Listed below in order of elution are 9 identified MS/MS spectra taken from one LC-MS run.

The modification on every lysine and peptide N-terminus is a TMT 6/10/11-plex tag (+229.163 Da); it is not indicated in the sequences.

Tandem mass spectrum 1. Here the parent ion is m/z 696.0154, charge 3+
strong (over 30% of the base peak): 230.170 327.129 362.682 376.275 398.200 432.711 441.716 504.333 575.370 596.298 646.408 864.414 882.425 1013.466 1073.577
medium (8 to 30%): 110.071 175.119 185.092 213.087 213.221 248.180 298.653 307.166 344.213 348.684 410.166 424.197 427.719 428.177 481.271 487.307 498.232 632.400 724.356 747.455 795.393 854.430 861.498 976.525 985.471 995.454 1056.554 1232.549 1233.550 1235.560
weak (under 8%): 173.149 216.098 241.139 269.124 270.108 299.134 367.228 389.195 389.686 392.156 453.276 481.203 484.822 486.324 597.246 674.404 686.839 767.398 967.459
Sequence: NHDQASMPDNTAAQK
Confidence: 99%
Runners-up: nothing close
Mods: only the fixed ones
Elemental formula: C80[13C]8H142N24[15N]2O30S
Calculated mass: 2085.0315 Da
Share of listed intensity explained: 83%
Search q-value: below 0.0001
Order not shown by the fragments: none
Ions assigned: y1 376.275, y2 504.333, y3 575.370, y4 646.408, y5 747.455, y6 861.498, y7 976.525, y8 1073.577, b1 344.213, b2 481.271, b2²⁺ 241.139, b3 596.298, b3²⁺ 298.653, b4 724.356, b4²⁺ 362.682, b5 795.393, b5²⁺ 398.200, b6 882.425, b6²⁺ 441.716, b7 1013.466, y2-H2O 486.324, y2-NH3 487.307, y8-NH3 1056.554, b5-H2O²⁺ 389.195, b5-NH3²⁺ 389.686, b6-H2O 864.414, b6-H2O²⁺ 432.711, b7-H2O 995.454, b7-H2O²⁺ 498.232, a2 453.276, a5 767.398, a6 854.430, a7 985.471, int. PD-CO 185.092, int. PD 213.087, int. NT 216.098, int. PDN 327.129, int. PDNT 428.177, imm(H) 110.071, intact tag 230.170

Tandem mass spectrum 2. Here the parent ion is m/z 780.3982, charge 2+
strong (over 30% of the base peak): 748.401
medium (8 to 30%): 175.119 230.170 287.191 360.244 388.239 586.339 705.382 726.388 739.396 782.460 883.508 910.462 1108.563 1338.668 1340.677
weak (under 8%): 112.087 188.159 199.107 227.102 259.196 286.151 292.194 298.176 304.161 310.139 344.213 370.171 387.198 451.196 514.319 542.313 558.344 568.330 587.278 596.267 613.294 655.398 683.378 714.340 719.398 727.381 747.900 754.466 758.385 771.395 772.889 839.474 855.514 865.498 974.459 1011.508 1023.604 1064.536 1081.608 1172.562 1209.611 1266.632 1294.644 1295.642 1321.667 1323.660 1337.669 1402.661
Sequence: GTPTPVTPEM[+15.9949]ER
Confidence: 99%
Runners-up: nothing close
Mods: oxidation on M10
Elemental formula: C63[13C]4H111N16[15N]O23S
Calculated mass: 1558.7864 Da
Share of listed intensity explained: 67%
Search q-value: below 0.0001
Order not shown by the fragments: P3-T4, P5-V6, P8-E9
Ions assigned: y1 175.119, y2 304.161, y3 451.196, y8 974.459, y10 1172.562, b1 287.191, b2 388.239, b4 586.339, b6 782.460, b7 883.508, y2-H2O 286.151, y3-CH4SO 387.198, y5-CH4SO 613.294, y6-CH4SO 714.340, y8-CH4SO 910.462, y9-CH4SO 1011.508, y10-CH4SO 1108.563, y11-CH4SO 1209.611, b4-H2O 568.330, b7-H2O 865.498, a1 259.196, a2 360.244, a4 558.344, a6 754.466, a7 855.514, p-CH4SO²⁺ 748.401, p-H2O²⁺ 771.395, int. TPV 298.176, imm(R-NH3) 112.087, intact tag 230.170

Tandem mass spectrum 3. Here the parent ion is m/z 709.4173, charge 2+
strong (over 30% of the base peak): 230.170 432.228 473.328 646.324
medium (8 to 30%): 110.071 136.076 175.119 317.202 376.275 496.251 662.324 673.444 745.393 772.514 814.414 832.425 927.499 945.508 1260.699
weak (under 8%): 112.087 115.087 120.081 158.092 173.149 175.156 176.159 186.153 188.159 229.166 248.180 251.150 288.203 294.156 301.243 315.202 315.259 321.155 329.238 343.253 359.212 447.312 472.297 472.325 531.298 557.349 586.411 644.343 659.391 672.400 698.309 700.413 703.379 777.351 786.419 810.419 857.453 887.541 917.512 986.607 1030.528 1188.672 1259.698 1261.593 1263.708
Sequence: SDVDVSLPK
Confidence: 99%
Runners-up: nothing close
Mods: only the fixed ones
Elemental formula: C57[13C]8H110N12[15N]2O20
Calculated mass: 1416.8230 Da
Share of listed intensity explained: 60%
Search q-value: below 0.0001
Order not shown by the fragments: none
Ions assigned: y1 376.275, y2 473.328, y3 586.411, y4 673.444, y5 772.514, y6 887.541, y7 986.607, b1 317.202, b2 432.228, b3 531.298, b4 646.324, b5 745.393, b6 832.425, b7 945.508, b6-H2O 814.414, b7-H2O 927.499, a7 917.512, p-H2O²⁺ 700.413, intact tag 230.170

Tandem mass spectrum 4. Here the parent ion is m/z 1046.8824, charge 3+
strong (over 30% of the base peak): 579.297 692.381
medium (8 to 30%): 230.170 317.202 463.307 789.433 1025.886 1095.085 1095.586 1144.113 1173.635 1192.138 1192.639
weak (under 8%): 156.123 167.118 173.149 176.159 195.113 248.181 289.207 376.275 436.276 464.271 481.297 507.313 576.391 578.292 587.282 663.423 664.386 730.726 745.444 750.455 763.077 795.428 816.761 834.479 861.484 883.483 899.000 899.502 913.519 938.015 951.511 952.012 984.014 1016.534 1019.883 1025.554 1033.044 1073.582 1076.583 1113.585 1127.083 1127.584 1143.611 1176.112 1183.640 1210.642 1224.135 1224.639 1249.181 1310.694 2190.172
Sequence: SFDIPPPPM[+15.9949]DEKHPYYSSISK
Confidence: 99%
Runners-up: nothing close
Mods: oxidation on M9
Elemental formula: C136[13C]12H223N28[15N]3O41S
Calculated mass: 3137.6352 Da
Share of listed intensity explained: 74%
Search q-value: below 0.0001
Order not shown by the fragments: P7-D10
Ions assigned: y1 376.275, y2 463.307, y3 576.391, y4 663.423, y5 750.455, y6 913.519, y7 1076.583, y8 1173.635, y9 1310.694, y10²⁺ 834.479, y11²⁺ 899.000, y15²⁺ 1127.083, y17²⁺ 1224.135, b1 317.202, b2 464.271, b3 579.297, b4 692.381, b5 789.433, y15-CH4SO²⁺ 1095.085, y17-CH4SO²⁺ 1192.138, a1 289.207, a2 436.276, a4 664.386, p-CH4SO³⁺ 1025.554, int. PP-CO 167.118, int. PP 195.113, intact tag 230.170, y11²⁺ iso1 899.502, y15-CH4SO²⁺ iso1 1095.586, y15²⁺ iso1 1127.584, y17-CH4SO²⁺ iso1 1192.639

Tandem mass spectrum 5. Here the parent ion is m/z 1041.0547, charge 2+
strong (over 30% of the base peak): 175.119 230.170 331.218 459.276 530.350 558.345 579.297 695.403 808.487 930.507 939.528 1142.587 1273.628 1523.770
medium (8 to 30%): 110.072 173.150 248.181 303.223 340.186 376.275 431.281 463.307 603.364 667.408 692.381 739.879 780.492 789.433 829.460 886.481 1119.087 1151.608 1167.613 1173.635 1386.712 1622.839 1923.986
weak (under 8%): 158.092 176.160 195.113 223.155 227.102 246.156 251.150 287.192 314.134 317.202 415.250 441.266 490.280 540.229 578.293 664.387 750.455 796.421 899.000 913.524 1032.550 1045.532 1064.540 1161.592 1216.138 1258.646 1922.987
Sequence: TQVHIMPDTPEIMLAR
Confidence: 99%
Runners-up: nothing close
Mods: only the fixed ones
Elemental formula: C88[13C]4H154N23[15N]O26S2
Calculated mass: 2080.1012 Da
Share of listed intensity explained: 73%
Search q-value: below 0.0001
Order not shown by the fragments: P10-E11, M13-L14
Ions assigned: y1 175.119, y2 246.156, y4 490.280, y5 603.364, y7 829.460, y8 930.507, y9 1045.532, y10 1142.587, y11 1273.628, y12 1386.712, y13 1523.770, y14 1622.839, b1 331.218, b2 459.276, b3 558.345, b4 695.403, b5 808.487, b6 939.528, b8 1151.608, b11²⁺ 739.879, b12²⁺ 796.421, y1-NH3 158.092, b2-H2O 441.266, a1 303.223, a2 431.281, a3 530.350, a4 667.408, a5 780.492, p-NH3²⁺ 1032.550, int. HI-CO 223.155, int. PE 227.102, int. HI 251.150, int. PDT 314.134, int. PEI 340.186, int. PDTPE 540.229, imm(H) 110.072, intact tag 230.170
Probably mixed in: SFDIPPPPMDEKHPYYSSISK, 3+, precursor 1041.55. Ions: y1 376.275, y2 463.307, b3 579.297, b4 692.381, y5 750.455, b5 789.433, b6 886.481, y6 913.524, y8 1173.635

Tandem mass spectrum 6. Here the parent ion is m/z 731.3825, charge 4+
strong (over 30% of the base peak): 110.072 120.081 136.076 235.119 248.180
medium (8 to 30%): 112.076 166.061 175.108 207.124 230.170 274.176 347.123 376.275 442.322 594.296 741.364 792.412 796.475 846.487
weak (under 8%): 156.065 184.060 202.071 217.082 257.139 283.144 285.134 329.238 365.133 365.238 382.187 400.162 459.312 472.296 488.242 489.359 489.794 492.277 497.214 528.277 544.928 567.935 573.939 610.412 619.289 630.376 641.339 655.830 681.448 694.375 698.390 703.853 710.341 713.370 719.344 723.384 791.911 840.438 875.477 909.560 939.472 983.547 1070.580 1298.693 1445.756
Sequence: VIPAADLSEQISTAGTEASGTGNM[+15.9949]K
Confidence: 85%
Runners-up: nothing close
Mods: oxidation on M24
Elemental formula: C117[13C]8H210N30[15N]2O45S
Calculated mass: 2921.5058 Da
Share of listed intensity explained: 16%
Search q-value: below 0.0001
Order not shown by the fragments: P3-A4, S8-A18, S19-T21, G22-M24
Ions assigned: y1 376.275, y4 694.375, y7 939.472, b1 329.238, b2 442.322, b4 610.412, b5 681.448, b6 796.475, b7 909.560, y2-CH4SO 459.312, y4-CH4SO 630.376, y7-CH4SO 875.477, intact tag 230.170

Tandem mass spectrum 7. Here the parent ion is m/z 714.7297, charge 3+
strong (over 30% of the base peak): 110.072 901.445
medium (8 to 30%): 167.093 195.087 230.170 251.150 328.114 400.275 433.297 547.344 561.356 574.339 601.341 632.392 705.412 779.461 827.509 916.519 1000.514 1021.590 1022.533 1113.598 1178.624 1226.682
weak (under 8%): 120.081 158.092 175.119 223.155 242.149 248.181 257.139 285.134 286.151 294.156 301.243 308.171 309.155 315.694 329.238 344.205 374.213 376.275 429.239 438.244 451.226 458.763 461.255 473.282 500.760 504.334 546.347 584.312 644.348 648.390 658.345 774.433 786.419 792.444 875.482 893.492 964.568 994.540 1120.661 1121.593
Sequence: VAFTGSTEVGHLIQVAAGR
Confidence: 99%
Runners-up: nothing close
Mods: only the fixed ones
Elemental formula: C92[13C]4H157N26[15N]O28
Calculated mass: 2141.1796 Da
Share of listed intensity explained: 59%
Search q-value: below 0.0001
Order not shown by the fragments: A16-G18
Ions assigned: y1 175.119, y4 374.213, y5 473.282, y6 601.341, y8 827.509, y9 964.568, y10 1021.590, y11 1120.661, b1 329.238, b2 400.275, b3 547.344, b4 648.390, b5 705.412, b6 792.444, b7 893.492, b8 1022.533, b9 1121.593, b10 1178.624, b11²⁺ 658.345, y1-NH3 158.092, y3-NH3 286.151, y6-NH3 584.312, b6-H2O 774.433, b7-H2O 875.482, a1 301.243, a8 994.540, int. GH-CO 167.093, int. GH 195.087, int. HL-CO 223.155, int. IQ 242.149, int. HL 251.150, int. VGH 294.156, int. GHL 308.171, imm(H) 110.072, imm(F) 120.081, intact tag 230.170

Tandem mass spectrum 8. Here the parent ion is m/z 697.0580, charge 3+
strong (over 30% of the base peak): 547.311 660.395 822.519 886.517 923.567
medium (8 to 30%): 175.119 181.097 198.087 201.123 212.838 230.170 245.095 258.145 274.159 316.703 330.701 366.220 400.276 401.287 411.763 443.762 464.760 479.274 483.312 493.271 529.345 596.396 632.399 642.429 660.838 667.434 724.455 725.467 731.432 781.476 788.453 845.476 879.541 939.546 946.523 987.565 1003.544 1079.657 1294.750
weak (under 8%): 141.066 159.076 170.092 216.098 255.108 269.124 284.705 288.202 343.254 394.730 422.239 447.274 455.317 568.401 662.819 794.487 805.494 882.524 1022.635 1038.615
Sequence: LGM[+15.9949]IAGGTGVTPM[+15.9949]LQLLR
Confidence: 99%
Runners-up: nothing close
Mods: oxidation on M3 and oxidation on M13
Elemental formula: C88[13C]4H162N23[15N]O26S2
Calculated mass: 2088.1638 Da
Share of listed intensity explained: 77%
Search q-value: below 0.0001
Order not shown by the fragments: P12-M13
Ions assigned: y1 175.119, y2 288.202, y3 401.287, y4 529.345, y5 642.429, y7 886.517, y7²⁺ 443.762, y8 987.565, b1 343.254, b2 400.276, b3 547.311, b4 660.395, b5 731.432, b6 788.453, b7 845.476, b8 946.523, b9 1003.544, y6-CH4SO 725.467, y7-CH4SO 822.519, y7-CH4SO²⁺ 411.763, y8-CH4SO 923.567, y9-CH4SO 1022.635, y10-CH4SO 1079.657, y13-CH4SO 1294.750, b3-CH4SO 483.312, b4-CH4SO 596.396, b5-CH4SO 667.434, b6-CH4SO 724.455, b7-CH4SO 781.476, b8-CH4SO 882.524, b9-CH4SO 939.546, b10-CH4SO 1038.615, a4 632.399, int. GGT-H2O 198.087, int. GGT 216.098, int. TGV 258.145, intact tag 230.170

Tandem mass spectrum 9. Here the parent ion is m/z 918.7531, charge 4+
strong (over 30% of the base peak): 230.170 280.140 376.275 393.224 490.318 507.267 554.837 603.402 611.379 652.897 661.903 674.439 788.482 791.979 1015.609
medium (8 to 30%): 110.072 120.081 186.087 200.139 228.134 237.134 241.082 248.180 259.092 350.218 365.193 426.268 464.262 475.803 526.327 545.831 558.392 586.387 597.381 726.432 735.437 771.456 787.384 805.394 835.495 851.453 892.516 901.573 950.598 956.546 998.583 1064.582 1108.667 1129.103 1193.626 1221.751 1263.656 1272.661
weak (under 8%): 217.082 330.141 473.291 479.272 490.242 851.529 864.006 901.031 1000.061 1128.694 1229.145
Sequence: RTVPPAVTGITFLSGGQSEEEASINLNAINK
Confidence: 99%
Runners-up: nothing close
Mods: only the fixed ones
Elemental formula: C155[13C]8H269N41[15N]2O52
Calculated mass: 3670.9936 Da
Share of listed intensity explained: 74%
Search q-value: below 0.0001
Order not shown by the fragments: R1-V3, P4-A6
Ions assigned: y1 376.275, y2 490.318, y3 603.402, y4 674.439, y5 788.482, y6 901.573, y7 1015.609, y8 1128.694, b3 586.387, b6 851.529, b6²⁺ 426.268, b7 950.598, b7²⁺ 475.803, b8²⁺ 526.327, b9 1108.667, b9²⁺ 554.837, b10 1221.751, b10²⁺ 611.379, b11²⁺ 661.903, b12²⁺ 735.437, b13²⁺ 791.979, b14²⁺ 835.495, b15²⁺ 864.006, b16²⁺ 892.516, b17²⁺ 956.546, b18²⁺ 1000.061, b19²⁺ 1064.582, b20²⁺ 1129.103, b21²⁺ 1193.626, b22²⁺ 1229.145, b23²⁺ 1272.661, y2-NH3 473.291, y5-NH3 771.456, y7-NH3 998.583, b9-H2O²⁺ 545.831, b11-H2O²⁺ 652.897, b12-H2O²⁺ 726.432, b23-H2O²⁺ 1263.656, a3 558.392, int. GQ 186.087, int. IN-CO 200.139, int. SE 217.082, int. IN 228.134, int. EE-H2O 241.082, int. EE 259.092, int. SGGQ 330.141, imm(F) 120.081, intact tag 230.170

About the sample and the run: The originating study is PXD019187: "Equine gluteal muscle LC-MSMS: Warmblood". Taxonomy: Equus caballus. The study asks which molecular changes drive myofibrillar myopathy (MFM) in Warmblood horses. Gluteus medius biopsies from 5 MFM and 4 control Warmblood horses were profiled by TMT10 quantitative proteomics alongside a separate mRNA-seq dataset. Snap-frozen gluteal muscle in RIPA buffer; FASP trypsin digest; C18 desalting; TMT10 labelling, pooled; OFFGEL fractionation into 12 fractions; EASY-nLC 1200 C18 nano-LC; Q Exactive HF-X, top 20 HCD. Sample conditions: strain: Warmblood; material: gluteus medius muscle; mixed groups: myofibrillar myopathy and control horses in one TMT10 set; extract: RIPA buffer protein extract, tryptic peptides. Proteolytic enzyme: trypsin.